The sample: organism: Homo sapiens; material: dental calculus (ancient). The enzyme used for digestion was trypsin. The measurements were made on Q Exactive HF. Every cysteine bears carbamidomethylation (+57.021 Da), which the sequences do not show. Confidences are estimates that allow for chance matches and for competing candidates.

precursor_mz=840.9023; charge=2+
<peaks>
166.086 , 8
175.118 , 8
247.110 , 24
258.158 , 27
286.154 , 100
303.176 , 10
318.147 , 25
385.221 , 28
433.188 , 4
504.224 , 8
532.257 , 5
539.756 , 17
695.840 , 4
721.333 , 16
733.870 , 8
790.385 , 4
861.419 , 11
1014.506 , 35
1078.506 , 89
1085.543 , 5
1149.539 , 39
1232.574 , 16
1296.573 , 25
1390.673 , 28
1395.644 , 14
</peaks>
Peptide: VWVM(ox)APM(ox)ISTADEAK - probable
Precursor mass error: +0.1 ppm | Share of listed intensity explained: 85% | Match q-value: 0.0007 | Order not fixed by the main ion series: V1-W2, P6-I8, S9-K15
Labelled peaks:
<peaks>
166.086 , 8 n/a
175.118 , 8 n/a
247.110 , 24 int VM(ox)
258.158 , 27 a2
286.154 , 100 b2
303.176 , 10 n/a
318.147 , 25 int VM(ox)A
385.221 , 28 b3
433.188 , 4 int WVM(ox)
504.224 , 8 int WVM(ox)A
532.257 , 5 b4
539.756 , 17 y10(2+)
695.840 , 4 n/a
721.333 , 16 y7
733.870 , 8 n/a
790.385 , 4 n/a
861.419 , 11 n/a
1014.506 , 35 y10-CH4SO
1078.506 , 89 y10
1085.543 , 5 y11-CH4SO
1149.539 , 39 y11
1232.574 , 16 y12-CH4SO
1296.573 , 25 y12
1390.673 , 28 n/a
1395.644 , 14 y13
</peaks>